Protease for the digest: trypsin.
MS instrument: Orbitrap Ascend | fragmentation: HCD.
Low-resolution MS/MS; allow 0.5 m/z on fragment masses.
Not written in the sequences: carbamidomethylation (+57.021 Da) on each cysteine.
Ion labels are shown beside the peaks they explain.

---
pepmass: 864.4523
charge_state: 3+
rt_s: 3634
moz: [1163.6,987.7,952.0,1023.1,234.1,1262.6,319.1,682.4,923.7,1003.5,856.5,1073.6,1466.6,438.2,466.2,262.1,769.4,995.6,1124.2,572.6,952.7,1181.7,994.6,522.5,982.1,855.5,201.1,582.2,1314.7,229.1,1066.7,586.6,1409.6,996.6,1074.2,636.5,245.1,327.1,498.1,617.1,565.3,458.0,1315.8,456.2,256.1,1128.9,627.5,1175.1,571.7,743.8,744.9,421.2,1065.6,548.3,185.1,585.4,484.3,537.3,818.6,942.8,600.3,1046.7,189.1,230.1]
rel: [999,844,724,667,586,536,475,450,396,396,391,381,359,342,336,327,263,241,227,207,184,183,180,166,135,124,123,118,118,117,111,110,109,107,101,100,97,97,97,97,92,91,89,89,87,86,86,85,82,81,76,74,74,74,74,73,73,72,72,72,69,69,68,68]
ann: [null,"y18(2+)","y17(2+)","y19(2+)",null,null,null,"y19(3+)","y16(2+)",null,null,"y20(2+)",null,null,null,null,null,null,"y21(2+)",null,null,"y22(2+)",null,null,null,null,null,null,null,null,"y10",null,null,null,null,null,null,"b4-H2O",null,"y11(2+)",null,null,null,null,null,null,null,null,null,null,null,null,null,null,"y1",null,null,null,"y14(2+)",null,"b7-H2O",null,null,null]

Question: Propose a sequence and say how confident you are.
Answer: TGADTTAAGPLFQQR(+10)PYPSPGAVLR(+10)
Certainty: very strong

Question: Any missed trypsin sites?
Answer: No missed cleavages.

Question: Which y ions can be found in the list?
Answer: y1, y10, y11, y14, y16, y17, y18, y19, y20, y21 and y22.

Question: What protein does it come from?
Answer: Polyglutamine-binding protein 1 (PQBP1, O60828), residues 229 to 253.

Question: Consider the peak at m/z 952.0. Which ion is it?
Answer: m/z 952.0 is due to y17(2+), that is, the last 17 residues (GPLFQQRPYPSPGAVLR), charge 2+.